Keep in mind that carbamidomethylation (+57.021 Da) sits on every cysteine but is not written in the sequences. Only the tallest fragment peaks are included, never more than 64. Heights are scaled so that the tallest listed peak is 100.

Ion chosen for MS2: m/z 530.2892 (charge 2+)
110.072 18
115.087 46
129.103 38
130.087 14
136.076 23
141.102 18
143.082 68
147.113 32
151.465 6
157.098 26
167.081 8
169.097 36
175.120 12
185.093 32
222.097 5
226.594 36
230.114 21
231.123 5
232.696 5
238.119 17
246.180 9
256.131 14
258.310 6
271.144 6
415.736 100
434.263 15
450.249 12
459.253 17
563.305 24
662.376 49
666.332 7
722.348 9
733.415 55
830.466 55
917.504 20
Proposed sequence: AASPAVETSVK, probability 0.99
PTMs: none
Error: +2.9 ppm
Matched intensity: 84%
Cleavages seen: 8 of 10
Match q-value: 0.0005
Observed mass: 1058.564 Da
Residues whose order the peaks leave open: T8-S9
Peak labels:
415.736	y8^2
143.082	b2
830.466	y8
733.415	y7
662.376	y6
115.087	a2
129.103	y1-H2O
169.097	internal-PA
147.113	y1
185.093	internal-SP
157.098	internal-SP-CO
563.305	y5
230.114	b3
917.504	y9
141.102	internal-PA-CO
238.119	internal-ASP-H2O
459.253	y9^2
434.263	y4
130.087	y1-NH3
256.131	internal-ASP
450.249	y9-H2O^2
246.180	y2
167.081	internal-SP-H2O

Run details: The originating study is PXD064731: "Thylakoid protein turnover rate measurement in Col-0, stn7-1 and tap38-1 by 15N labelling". Taxonomy: Arabidopsis thaliana. Sample conditions: strain: Col-0; genotype: wild type; treatment: 15N metabolic labelling. The proteins had been digested by trypsin. Instrument used: Orbitrap Exploris 240. Fragmentation used: HCD.